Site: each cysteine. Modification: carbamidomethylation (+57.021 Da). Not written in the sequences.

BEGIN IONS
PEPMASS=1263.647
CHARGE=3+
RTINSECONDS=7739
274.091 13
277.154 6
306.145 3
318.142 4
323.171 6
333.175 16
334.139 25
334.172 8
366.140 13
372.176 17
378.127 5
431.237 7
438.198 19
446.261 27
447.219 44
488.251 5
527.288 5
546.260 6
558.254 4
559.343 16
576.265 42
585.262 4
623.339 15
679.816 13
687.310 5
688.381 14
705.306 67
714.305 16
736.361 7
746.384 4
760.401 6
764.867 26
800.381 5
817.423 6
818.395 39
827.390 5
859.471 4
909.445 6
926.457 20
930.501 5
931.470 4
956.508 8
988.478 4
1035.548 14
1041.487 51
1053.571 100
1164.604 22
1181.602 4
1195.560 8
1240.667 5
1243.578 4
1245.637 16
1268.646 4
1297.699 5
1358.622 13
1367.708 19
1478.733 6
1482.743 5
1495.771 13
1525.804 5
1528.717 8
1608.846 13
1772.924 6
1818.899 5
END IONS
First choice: VNPPQDFEIVDPGYLGYLYLQWQPPLSLDHFK (90%)
Mods: none
Formula: C182H258N40O49
Matched intensity: 34%
Protein: Interleukin-13 receptor subunit alpha-2 (IL13RA2, Q14627)
Organism: Homo sapiens
Neutral mass: 3787.919 Da
Order not shown by the fragments: V1-Y19, W22-Q23, S27-L28, H30-K32
Fragment matches: 277.15 [y(2)-NH3]; 318.14 [int. PGY]; 323.17 [int. PPQ]; 334.17 [int. GYL]; 431.24 [y(3)]; 438.20 [int. PPQD]; 488.25 [int. PGYLG]; 527.29 [y(9) 2+]; 546.26 [y(4)]; 585.26 [int. PPQDF]; 623.34 [int. PPLSLD]; 714.31 [int. PPQDFE]; 746.38 [y(6)]; 859.47 [y(7)]; 956.51 [y(8)]; 1035.55 [y(9)-H2O]; 1053.57 [y(9)]; 1164.60 [y(10)-NH3]; 1367.71 [y(11)]; 1478.73 [y(12)-NH3]; 1495.77 [y(12)]; 1608.85 [y(13)]

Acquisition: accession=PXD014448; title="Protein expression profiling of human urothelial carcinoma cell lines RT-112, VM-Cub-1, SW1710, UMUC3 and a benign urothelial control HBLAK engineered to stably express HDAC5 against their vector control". The sample derives from Homo sapiens. Recorded for this sample: strain: UM-UC-3; material: cultured cells; genotype: HDAC5 overexpression (lentiviral); health: urothelial carcinoma; medium: DMEM GlutaMAX with 10% fetal calf serum. The peptides come from proteins digested with trypsin. Precursors were fragmented using HCD; instrument: Q Exactive.